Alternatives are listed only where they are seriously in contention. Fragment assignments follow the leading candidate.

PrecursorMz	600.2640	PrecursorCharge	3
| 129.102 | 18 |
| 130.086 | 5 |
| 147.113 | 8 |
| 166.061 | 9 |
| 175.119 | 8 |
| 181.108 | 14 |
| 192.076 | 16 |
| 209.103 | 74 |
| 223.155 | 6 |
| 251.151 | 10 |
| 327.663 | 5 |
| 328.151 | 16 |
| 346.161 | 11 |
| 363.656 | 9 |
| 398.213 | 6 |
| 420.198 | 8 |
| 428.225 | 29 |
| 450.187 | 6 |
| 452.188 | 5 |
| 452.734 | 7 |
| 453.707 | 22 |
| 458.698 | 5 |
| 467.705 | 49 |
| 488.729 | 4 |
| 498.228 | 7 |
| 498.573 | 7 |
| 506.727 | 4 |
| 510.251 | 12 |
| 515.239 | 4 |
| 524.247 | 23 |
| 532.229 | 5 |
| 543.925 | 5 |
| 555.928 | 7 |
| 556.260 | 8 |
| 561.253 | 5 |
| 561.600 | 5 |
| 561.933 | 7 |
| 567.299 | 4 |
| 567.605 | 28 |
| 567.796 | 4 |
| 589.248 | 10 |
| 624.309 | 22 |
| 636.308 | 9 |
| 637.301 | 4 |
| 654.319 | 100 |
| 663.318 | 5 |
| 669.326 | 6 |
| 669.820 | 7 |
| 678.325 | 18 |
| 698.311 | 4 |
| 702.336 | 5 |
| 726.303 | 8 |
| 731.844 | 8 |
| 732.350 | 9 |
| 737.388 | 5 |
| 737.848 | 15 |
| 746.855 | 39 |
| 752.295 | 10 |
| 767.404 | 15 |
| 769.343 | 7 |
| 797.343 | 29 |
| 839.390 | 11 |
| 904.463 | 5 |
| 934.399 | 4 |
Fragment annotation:
175.119,y1 +R
752.295,y6
209.103,b2 +AH
346.161,b3 +H
532.229,b5 +GE
797.343,b8 +AGH
934.399,b9 +H
467.705,b9^2
524.247,b10^2 +L
637.301,b12^2 +PE
428.225,y4-H3PO4
654.319,y6-H3PO4
327.663,y6-H3PO4^2
767.404,y7-H3PO4
904.463,y8-H3PO4
452.734,y8-H3PO4^2
561.253,y9-H2O^2
678.325,y13-H3PO4^2
746.855,y14-H3PO4^2
328.151,b3-H2O
458.698,b9-H2O^2
515.239,b10-H2O^2
181.108,a2
769.343,a8
567.605,p-H3PO4^3
223.155,internal HL-CO
251.151,internal HL
Best match: AHHGEAGHHLPEPS(ph)SR
Confidence: toss-up
Alternatives: AHHGEAGHHLPEPSS(ph)R - long shot
Taxon: Homo sapiens
Precursor neutral mass: 1797.770 Da

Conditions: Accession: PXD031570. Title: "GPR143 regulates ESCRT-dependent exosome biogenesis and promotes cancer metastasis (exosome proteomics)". Biological source: Homo sapiens. Sample conditions: strain: MCF7; material: exosomes. Instrument | Q Exactive.